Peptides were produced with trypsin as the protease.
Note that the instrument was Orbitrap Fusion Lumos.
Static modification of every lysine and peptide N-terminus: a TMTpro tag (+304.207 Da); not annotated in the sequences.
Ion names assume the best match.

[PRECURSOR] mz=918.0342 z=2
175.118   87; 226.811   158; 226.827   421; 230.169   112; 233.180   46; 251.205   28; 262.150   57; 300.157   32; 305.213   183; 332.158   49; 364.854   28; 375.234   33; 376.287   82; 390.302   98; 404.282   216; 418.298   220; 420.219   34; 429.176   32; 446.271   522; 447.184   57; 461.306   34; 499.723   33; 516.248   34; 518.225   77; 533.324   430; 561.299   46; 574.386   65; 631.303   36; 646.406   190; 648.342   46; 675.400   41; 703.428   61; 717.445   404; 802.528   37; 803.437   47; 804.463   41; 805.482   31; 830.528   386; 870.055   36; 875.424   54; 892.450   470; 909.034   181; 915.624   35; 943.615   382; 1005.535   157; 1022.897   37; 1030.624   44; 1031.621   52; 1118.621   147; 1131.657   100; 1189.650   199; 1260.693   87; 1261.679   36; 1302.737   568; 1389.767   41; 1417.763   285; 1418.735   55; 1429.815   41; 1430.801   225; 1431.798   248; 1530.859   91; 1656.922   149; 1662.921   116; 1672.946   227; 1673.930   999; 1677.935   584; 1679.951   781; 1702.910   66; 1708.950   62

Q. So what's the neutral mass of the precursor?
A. By the relation M = (m/z − 1.00728) × 2, M is 1834.054 Da.

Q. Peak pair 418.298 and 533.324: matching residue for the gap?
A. Taking the difference yields 115.026, in agreement with aspartate (D), residue mass 115.027.

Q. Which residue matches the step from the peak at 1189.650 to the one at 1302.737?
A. The separation is 113.087, consistent with leucine or isoleucine (L/I) at residue mass 113.084.

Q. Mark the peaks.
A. y1 (175.12) | y2 (262.15) | internal DLA (300.16) | cleaved tag (305.21) | internal PFS (332.16) | y3 (375.23) | a1 (390.30) | b1 (418.30) | y4 (446.27) | internal PFSD (447.18) | internal PFSDA (518.23) | b2 (533.32) | y5 (561.30) | y6-NH3 (631.30) | b3 (646.41) | b4 (717.45) | a5 (802.53) | b5 (830.53) | y8-NH3 (875.42) | y8 (892.45) | p-H2O²⁺ (909.03) | b6 (943.62) | y9 (1005.54) | y10 (1118.62) | y11 (1189.65) | y12 (1302.74) | y13 (1417.76)

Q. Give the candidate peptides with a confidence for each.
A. IDLALLPFSDALSR [0.99]

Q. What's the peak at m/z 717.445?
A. m/z 717.445: b4, the first 4 residues (IDLA), charge 1+.